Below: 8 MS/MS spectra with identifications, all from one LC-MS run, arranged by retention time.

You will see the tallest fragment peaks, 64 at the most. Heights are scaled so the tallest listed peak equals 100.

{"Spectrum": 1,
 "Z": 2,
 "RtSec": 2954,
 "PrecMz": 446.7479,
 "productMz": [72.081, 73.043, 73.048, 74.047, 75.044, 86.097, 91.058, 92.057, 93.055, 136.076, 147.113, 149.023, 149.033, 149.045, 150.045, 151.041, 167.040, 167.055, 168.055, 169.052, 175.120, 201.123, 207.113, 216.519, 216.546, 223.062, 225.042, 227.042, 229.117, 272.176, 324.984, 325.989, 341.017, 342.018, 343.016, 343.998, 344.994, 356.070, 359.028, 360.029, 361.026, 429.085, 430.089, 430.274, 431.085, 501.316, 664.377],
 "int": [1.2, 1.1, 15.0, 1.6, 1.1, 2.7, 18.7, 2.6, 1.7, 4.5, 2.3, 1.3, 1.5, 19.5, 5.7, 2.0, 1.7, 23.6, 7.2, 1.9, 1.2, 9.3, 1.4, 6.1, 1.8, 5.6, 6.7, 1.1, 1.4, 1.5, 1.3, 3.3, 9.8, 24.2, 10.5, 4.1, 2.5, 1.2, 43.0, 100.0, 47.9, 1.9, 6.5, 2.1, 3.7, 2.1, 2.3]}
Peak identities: 175.120 = y1 +R | 430.274 = y4 +AAI | 501.316 = y5 +A | 664.377 = y6 +Y | 229.117 = b2 +DI | 201.123 = a2 | 86.097 = imm(L/I) | 136.076 = imm(Y)
Top hit: DIYAAAIR
Conf.: good
Alternative assignments: nothing close
Share of listed intensity explained: 6%

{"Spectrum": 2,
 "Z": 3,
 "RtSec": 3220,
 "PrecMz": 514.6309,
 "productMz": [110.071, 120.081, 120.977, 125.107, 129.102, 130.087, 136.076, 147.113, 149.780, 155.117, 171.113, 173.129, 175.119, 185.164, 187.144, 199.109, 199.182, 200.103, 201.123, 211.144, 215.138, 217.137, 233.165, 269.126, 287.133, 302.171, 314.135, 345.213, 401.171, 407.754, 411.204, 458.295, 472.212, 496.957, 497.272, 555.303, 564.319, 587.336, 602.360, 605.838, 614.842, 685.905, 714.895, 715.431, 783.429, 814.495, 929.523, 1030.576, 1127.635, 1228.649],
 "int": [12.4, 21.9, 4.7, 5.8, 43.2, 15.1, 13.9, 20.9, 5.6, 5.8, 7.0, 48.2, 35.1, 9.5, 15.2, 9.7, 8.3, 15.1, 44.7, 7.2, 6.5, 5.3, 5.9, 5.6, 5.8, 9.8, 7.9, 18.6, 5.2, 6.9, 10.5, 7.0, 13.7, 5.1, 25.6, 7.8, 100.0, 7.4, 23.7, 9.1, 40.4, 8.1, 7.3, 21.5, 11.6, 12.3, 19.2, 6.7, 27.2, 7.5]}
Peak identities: 147.113 = y1 +K | 345.213 = y3 +PT | 458.295 = y4 +L | 587.336 = y5 +E | 715.431 = y6 +K | 814.495 = y7 +V | 407.754 = y7^2+ | 929.523 = y8 +D | 1030.576 = y9 +T | 1127.635 = y10 +P | 564.319 = y10^2+ | 614.842 = y11^2+ +T | 714.895 = y13^2+ +SL | 201.123 = b2 +LS | 129.102 = y1-H2O | 130.087 = y1-NH3 | 555.303 = y10-H2O^2+ | 605.838 = y11-H2O^2+ | 173.129 = a2 | 171.113 = int. TP-CO | 187.144 = int. LT-CO | 199.109 = int. TP | 211.144 = int. LP | 215.138 = int. LT | 302.171 = int. SLT | 314.135 = int. PTD
Top hit: LSLTPTDVKELPTK
Conf.: firm
Alternative assignments: nothing close
Share of listed intensity explained: 66%

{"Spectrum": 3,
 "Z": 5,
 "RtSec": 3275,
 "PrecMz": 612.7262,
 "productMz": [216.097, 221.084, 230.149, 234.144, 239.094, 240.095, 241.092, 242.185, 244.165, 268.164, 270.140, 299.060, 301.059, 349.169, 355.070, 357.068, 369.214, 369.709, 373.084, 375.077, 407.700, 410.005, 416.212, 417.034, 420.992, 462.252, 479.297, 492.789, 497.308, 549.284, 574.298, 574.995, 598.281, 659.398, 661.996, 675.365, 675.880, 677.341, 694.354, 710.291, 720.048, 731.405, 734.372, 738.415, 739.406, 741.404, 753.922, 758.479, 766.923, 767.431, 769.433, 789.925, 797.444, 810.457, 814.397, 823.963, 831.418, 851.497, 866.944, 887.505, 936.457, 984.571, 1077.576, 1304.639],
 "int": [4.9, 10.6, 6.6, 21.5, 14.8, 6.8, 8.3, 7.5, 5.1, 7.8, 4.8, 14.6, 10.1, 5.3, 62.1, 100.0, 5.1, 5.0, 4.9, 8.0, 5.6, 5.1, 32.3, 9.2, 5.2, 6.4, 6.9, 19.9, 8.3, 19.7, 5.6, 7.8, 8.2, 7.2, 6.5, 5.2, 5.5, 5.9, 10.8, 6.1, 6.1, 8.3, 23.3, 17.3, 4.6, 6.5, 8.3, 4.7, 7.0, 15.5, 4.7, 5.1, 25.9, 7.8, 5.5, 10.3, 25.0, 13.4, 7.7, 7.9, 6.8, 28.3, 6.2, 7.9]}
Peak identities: 234.144 = y2 +SK | 349.169 = y3 +D | 462.252 = y4 +L | 549.284 = y5 +S | 677.341 = y6 +Q | 734.372 = y7 +G | 831.418 = y8 +P | 416.212 = y8^2+ | 1304.639 = y13 | 230.149 = b2 +KT | 497.308 = b5 +PVA | 720.048 = b21^3+ | 814.397 = y8-NH3 | 407.700 = y8-NH3^2+ | 479.297 = b5-H2O | 731.405 = b8-NH3 | 268.164 = int. PVA | 369.214 = int. TPVA | 598.281 = int. PGQSLD
Top hit: KTPVAPGPPSHFSPNKLPTFGAPGQSLDSK
Conf.: good
Alternative assignments: nothing close
Share of listed intensity explained: 28%

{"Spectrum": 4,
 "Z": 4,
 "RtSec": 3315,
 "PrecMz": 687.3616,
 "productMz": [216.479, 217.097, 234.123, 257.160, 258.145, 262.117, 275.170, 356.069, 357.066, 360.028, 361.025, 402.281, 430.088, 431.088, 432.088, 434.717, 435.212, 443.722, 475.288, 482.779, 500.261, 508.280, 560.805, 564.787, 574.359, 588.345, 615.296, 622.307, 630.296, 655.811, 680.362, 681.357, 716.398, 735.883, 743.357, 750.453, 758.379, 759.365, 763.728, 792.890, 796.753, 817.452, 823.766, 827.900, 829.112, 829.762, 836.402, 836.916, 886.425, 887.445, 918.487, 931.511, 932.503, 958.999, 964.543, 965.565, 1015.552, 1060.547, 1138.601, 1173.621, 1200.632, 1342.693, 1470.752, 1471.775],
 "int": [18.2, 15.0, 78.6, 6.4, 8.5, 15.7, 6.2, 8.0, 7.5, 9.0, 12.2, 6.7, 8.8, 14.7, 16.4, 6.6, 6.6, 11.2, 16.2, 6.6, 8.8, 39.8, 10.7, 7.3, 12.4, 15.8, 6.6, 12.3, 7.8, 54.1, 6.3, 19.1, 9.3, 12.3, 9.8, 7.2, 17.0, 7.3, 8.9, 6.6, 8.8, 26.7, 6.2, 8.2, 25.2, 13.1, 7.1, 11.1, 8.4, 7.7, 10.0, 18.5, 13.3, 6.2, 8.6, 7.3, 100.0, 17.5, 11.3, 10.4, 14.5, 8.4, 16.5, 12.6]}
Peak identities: 402.281 = y3 +VRK | 588.345 = y5 +GE | 716.398 = y6 +Q | 817.452 = y7 +T | 918.487 = y8 +T | 1015.552 = y9 +P | 508.280 = y9^2+ | 1200.632 = y11 +GQ | 763.728 = y21^3+ | 796.753 = y22^3+ +V | 829.112 = y23^3+ +P | 262.117 = b2 +NF | 257.160 = y4-H2O^2+ | 234.123 = a2
Top hit: NFPVGQRVLVDSSFGQPTTQGEVRK
Conf.: good
Alternative assignments: nothing close
Share of listed intensity explained: 39%
Probably mixed in: AAEDRSKQLEDELVSLQK (3+), giving 275.170 = y2 | 475.288 = y4 | 574.359 = y5 | 758.379 = b7 | 931.511 = y8 | 1060.547 = y9

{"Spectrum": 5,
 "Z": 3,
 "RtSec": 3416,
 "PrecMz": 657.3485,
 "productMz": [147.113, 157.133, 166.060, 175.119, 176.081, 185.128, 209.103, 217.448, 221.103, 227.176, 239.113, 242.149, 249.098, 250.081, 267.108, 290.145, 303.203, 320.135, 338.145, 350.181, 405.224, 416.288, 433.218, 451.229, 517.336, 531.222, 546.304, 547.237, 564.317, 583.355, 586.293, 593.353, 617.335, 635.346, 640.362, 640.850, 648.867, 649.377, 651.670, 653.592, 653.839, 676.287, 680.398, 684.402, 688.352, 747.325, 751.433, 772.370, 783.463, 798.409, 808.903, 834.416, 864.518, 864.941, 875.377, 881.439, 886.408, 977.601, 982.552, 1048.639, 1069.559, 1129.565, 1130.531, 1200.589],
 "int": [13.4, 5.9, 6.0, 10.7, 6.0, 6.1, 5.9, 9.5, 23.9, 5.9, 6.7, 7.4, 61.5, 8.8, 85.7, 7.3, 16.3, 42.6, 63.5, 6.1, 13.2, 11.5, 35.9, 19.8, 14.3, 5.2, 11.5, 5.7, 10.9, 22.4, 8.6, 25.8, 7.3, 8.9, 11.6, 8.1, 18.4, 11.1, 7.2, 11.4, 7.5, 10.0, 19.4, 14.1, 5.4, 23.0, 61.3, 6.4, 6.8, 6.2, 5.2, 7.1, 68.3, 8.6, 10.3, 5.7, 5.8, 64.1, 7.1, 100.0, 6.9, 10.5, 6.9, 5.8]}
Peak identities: 175.119 = y1 +R | 290.145 = y2 +D | 547.237 = y4 +QE | 676.287 = y5 +E | 747.325 = y6 +A | 875.377 = y7 +Q | 864.941 = y14^2+ | 242.149 = b3 +AGL | 982.552 = b9 | 651.670 = precursor-NH3^3+
Top hit: AGLLDRVKELQAEQEDR
Conf.: good
Alternative assignments: nothing close
Share of listed intensity explained: 9%
Probably mixed in: EHALLAYTLGVK (2+), giving 147.113 = y1 | 267.108 = b2 | 303.203 = y3 | 338.145 = b3 | 416.288 = y4 | 451.229 = b4 | 517.336 = y5 | 635.346 = b6 | 680.398 = y6 | 751.433 = y7 | 798.409 = b7 | 864.518 = y8 | 977.601 = y9 | 1048.639 = y10 | 1069.559 = b10

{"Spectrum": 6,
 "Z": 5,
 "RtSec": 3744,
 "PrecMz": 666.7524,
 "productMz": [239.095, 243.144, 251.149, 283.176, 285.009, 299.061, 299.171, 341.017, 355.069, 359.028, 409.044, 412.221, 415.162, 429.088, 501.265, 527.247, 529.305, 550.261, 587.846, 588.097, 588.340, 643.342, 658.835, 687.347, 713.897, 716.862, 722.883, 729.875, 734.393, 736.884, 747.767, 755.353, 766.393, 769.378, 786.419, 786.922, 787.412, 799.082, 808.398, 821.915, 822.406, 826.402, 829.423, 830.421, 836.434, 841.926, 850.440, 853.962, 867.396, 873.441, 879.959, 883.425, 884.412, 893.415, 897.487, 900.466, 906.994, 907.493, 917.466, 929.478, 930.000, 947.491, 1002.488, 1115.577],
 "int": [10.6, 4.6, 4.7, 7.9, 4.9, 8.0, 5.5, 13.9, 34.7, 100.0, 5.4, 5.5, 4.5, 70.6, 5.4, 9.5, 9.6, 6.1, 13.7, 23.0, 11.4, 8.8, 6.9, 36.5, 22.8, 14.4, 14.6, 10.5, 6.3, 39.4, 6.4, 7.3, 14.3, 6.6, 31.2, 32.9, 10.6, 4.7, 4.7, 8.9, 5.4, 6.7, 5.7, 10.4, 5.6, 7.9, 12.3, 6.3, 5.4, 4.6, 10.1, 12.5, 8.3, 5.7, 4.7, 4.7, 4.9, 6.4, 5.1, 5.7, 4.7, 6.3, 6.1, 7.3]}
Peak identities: 529.305 = y4 | 1002.488 = y9 | 1115.577 = y10 +L | 643.342 = y12^2+ +GL | 716.862 = y13^2+ +M(ox) | 766.393 = y14^2+ +V | 830.421 = y15^2+ +Q | 879.959 = y16^2+ +V | 929.478 = y17^2+ +V | 900.466 = b8 | 501.265 = b9^2+ +T | 658.835 = b12^2+ +LSD | 687.347 = b13^2+ +G | 736.884 = b14^2+ +V | 786.419 = b15^2+ +V | 734.393 = y14-CH4SO^2+ | 821.915 = y15-NH3^2+ | 897.487 = y17-CH4SO^2+ | 786.922 = b15^2+ isotope
Top hit: IRHVDAHATLSDGVVVQVM(ox)GLLSNSGQPERK
Conf.: good
Alternative assignments: nothing close
Share of listed intensity explained: 33%

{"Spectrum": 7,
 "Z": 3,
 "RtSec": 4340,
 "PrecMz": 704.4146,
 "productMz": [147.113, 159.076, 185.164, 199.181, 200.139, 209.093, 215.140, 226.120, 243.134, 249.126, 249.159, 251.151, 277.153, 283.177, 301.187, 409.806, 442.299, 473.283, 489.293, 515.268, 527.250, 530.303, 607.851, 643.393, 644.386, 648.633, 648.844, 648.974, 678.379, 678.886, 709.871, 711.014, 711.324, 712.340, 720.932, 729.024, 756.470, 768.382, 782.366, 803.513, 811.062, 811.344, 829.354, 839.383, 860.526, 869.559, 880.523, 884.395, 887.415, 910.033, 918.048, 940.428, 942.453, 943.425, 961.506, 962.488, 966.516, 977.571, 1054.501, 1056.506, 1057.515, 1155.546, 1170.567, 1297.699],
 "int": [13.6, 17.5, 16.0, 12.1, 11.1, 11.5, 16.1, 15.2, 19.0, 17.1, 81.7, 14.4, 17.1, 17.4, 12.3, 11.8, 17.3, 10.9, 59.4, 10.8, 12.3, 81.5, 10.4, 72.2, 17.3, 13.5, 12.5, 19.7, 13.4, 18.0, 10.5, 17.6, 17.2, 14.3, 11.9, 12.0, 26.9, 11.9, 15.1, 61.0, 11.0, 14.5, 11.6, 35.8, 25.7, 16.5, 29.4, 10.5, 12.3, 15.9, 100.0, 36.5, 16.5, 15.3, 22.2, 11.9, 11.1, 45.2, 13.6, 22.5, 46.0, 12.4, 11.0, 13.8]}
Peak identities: 473.283 = y5 | 530.303 = y6 +G | 643.393 = y7 +I | 756.470 = y8 +I | 869.559 = y9 +L | 803.513 = y15^2+ | 860.526 = y16^2+ +N | 918.048 = y17^2+ +D | 277.153 = b2 +YI | 678.379 = b11^2+ | 249.159 = a2 | 678.886 = b11^2+ isotope
Top hit: YIDNPKLRELLIIGGVAAR
Conf.: good
Alternative assignments: nothing close
Share of listed intensity explained: 37%

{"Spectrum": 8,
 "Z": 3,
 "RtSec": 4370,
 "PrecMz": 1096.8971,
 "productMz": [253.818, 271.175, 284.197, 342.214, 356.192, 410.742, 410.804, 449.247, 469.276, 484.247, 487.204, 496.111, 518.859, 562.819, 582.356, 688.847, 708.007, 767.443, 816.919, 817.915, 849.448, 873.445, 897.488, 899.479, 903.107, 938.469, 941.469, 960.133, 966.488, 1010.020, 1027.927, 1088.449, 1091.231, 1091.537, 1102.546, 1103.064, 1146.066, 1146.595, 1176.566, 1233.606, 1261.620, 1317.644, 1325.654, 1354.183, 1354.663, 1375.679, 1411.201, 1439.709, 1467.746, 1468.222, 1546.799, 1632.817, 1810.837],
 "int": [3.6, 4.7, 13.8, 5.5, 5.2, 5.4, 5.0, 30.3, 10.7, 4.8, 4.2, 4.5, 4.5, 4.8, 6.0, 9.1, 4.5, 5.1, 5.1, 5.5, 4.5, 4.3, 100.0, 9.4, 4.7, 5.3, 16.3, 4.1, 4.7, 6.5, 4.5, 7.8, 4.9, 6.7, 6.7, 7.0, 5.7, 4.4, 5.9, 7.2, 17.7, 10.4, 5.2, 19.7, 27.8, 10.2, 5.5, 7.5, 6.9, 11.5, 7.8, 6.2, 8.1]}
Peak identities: 897.488 = y9 | 449.247 = y9^2+ | 1375.679 = y13 | 1632.817 = y16 +SGI | 816.919 = y16^2+ | 873.445 = y17^2+ +L | 1010.020 = y20^2+ +SSV | 1146.066 = y23^2+ +SGQ | 1261.620 = y26^2+ +GSS | 1325.654 = y27^2+ +Q | 1354.183 = y28^2+ +G | 1467.746 = y31^2+ +GGL | 284.197 = b3 +VLA | 469.276 = b6 +AGG | 582.356 = b7 +L | 767.443 = b9 +GQ | 1091.231 = precursor-NH3^3+ | 356.192 = int. GLGQ
Top hit: VLAAGGLGQGSSSGQSSVLSGISLYDPRTPNAGGK
Conf.: good
Alternative assignments: nothing close
Share of listed intensity explained: 52%

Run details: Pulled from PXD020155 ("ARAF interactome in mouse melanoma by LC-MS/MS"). The analysed material came from Mus musculus. The sample: strain: NRAS-mutated mouse melanoma cells; material: cultured melanoma cells; medium: HAM F-12 with 10% fetal bovine serum; extract: anti-ARAF immunoprecipitation, on-bead tryptic digest. The digestion used trypsin. Note that the data were acquired on Q Exactive HF-X with HCD fragmentation.